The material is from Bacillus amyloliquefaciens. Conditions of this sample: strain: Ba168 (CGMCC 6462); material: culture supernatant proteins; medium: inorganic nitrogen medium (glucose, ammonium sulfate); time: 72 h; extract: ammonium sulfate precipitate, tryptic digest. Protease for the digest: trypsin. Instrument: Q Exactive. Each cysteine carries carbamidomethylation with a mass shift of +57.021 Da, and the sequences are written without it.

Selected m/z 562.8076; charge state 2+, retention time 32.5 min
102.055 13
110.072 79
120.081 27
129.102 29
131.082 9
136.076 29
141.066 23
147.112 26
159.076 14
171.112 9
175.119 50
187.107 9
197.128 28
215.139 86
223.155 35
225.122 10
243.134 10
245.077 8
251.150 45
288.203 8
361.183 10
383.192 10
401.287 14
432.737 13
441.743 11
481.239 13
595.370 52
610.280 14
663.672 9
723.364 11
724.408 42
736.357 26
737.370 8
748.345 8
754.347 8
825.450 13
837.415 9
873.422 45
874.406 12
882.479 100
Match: ELGTEGHLIR, probability 0.99
Chemical formula: C48H81N15O16
Calculated monoisotopic mass: 1123.5986 Da
Precursor error: +1.8 ppm
Backbone bonds with an ion: 7 of 9
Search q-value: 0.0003
Source protein: DNA integrity scanning protein DisA (disA, A0A9Q3LHP4)
Position in protein: 214-223
Taxon: Bacillus amyloliquefaciens
Measured neutral mass: 1123.601 Da
Stretches of unproven order: E1-L2, G6-H7
Marked peaks:
175.12 → y1
288.20 → y2
401.29 → y3
595.37 → y5
724.41 → y6
825.45 → y7
882.48 → y8
441.74 → y8 2+
243.13 → b2
837.42 → b8
432.74 → y8-H2O 2+
225.12 → b2-H2O
383.19 → b4-H2O
102.06 → a1
215.14 → a2
131.08 → internal GT-CO
141.07 → internal GT-H2O
159.08 → internal GT
171.11 → internal LG
223.16 → internal HL-CO
251.15 → internal HL
110.07 → H immonium